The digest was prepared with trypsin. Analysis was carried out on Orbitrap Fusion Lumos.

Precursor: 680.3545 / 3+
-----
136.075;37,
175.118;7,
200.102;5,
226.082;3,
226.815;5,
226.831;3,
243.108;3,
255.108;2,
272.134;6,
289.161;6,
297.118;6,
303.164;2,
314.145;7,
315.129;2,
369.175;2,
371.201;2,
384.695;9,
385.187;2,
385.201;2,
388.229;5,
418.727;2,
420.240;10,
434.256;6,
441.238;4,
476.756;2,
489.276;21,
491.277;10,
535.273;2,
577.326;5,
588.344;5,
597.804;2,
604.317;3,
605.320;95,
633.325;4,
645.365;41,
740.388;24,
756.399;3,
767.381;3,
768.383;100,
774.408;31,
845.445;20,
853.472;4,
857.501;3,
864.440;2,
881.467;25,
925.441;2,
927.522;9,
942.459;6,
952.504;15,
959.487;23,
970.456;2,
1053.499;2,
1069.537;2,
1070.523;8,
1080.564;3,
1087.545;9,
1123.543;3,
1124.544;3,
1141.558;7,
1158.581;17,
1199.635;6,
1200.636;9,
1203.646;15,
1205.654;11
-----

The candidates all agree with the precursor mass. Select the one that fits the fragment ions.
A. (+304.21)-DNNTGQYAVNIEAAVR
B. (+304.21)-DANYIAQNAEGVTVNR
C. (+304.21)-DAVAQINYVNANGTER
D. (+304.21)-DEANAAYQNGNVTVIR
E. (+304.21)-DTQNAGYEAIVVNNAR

B: (+304.21)-DANYIAQNAEGVTVNR. Matched fragment ions of the b and y series: 2 for A, 18 for B, 3 for C, 2 for D and 2 for E.

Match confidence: 0.99
Peak assignments: 136.075 imm. Y | 175.118 y1 | 200.102 int(AQ) | 243.108 int(QN) | 272.134 y2-NH3 | 289.161 y2 | 297.118 int(NAE-H2O) | 314.145 int(AQN) | 315.129 int(NAE) | 371.201 y3-NH3 | 388.229 y3 | 420.240 b1 | 489.276 y4 | 491.277 b2 | 535.273 y10-H2O++ | 577.326 a3 | 588.344 y5 | 605.320 b3 | 645.365 y6 | 740.388 a4 | 756.399 y7-H2O | 768.383 b4 | 774.408 y7 | 845.445 y8 | 853.472 a5 | 864.440 b5-NH3 | 881.467 b5 | 942.459 y9-NH3 | 952.504 b6 | 959.487 y9 | 1069.537 y10-H2O | 1070.523 y10-NH3 | 1080.564 b7 | 1087.545 y10 | 1141.558 y11-NH3 | 1158.581 y11